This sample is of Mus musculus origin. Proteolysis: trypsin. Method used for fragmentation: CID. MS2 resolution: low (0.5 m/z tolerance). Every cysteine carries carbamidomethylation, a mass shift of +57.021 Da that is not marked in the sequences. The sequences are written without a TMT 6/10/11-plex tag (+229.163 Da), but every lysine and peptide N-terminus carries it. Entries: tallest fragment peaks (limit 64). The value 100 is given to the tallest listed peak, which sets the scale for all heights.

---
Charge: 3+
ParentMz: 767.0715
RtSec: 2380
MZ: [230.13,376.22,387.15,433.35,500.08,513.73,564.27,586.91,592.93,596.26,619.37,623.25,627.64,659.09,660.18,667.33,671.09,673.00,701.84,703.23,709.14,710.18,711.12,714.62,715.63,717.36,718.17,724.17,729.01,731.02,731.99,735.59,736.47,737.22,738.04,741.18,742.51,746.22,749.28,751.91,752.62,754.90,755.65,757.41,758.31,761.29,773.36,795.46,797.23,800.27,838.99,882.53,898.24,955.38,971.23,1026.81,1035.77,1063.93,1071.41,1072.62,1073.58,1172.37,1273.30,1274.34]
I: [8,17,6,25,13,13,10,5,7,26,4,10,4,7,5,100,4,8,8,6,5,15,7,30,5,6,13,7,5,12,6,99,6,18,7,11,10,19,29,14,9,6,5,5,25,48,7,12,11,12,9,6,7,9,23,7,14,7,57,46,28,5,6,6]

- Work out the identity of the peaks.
  376.22 y1 | 623.25 y3 | 710.18 y4 | 797.23 y5 | 955.38 y7 | 1172.37 y9 | 586.91 y9(2+) | 971.23 y15(2+) | 773.36 b3 | 387.15 b3(2+) | 1026.81 b6 | 513.73 b6(2+) | 564.27 b7(2+) | 592.93 b8(2+) | 673.00 b9(2+) | 751.91 b11(2+) | 795.46 b12(2+) | 838.99 b13(2+) | 882.53 b14(2+) | 754.90 y13-H2O(2+) | 761.29 parent-H2O(3+) | 711.12 y4 13C

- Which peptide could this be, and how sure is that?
  EGKPGVTGCGTSSSCK
Match confidence: 99%